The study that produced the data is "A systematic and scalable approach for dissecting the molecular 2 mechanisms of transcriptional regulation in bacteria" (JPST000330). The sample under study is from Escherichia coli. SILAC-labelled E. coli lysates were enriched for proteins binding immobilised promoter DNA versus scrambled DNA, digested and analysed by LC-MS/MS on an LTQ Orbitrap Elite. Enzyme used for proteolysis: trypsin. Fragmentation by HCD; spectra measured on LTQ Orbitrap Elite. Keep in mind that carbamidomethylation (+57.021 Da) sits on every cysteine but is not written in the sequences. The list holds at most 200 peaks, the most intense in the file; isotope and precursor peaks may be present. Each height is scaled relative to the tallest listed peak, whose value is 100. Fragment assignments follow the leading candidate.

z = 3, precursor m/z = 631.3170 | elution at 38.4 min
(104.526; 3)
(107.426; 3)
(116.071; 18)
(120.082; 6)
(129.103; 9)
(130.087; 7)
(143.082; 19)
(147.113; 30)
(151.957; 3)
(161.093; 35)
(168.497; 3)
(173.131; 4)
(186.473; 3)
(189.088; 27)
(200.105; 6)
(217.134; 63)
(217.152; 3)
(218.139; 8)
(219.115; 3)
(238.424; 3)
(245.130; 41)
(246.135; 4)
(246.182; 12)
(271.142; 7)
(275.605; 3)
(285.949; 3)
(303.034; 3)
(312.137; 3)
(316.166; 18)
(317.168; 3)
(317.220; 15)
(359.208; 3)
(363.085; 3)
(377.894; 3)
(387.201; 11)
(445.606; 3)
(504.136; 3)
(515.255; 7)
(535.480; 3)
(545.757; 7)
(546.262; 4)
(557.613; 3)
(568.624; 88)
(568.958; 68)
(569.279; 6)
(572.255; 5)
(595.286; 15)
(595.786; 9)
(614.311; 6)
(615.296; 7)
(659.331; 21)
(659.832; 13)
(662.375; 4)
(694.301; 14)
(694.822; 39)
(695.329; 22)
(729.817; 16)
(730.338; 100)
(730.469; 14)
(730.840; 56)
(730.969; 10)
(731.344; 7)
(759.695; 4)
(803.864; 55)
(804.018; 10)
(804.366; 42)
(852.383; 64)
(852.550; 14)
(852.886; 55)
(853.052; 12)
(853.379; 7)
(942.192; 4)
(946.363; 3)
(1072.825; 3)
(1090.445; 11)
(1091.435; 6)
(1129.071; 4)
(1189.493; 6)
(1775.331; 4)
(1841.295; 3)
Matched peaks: y1 = 147.113, y2 = 246.182, y3 = 317.220, y10++ = 545.757, y12++ = 659.331, y16+++ = 568.624, b2 = 189.088, y1-H2O = 129.103, y1-NH3 = 130.087, a2 = 161.093, immonium F = 120.082, y10++ 13C = 546.262, y16+++ 13C = 568.958, y12++ 13C = 659.832
Best hit: STPFAAQVAAERCADAVK [probable, 90%]
PTMs: only the fixed ones | Calculated mass: 1890.9258 Da | Intensity explained: 27% | Backbone bonds with an ion: 6 of 17 | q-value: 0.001 | Protein's organism: Escherichia coli | Stretches of unproven order: S1-T2, P3-A6, Q7-V8, A9-D15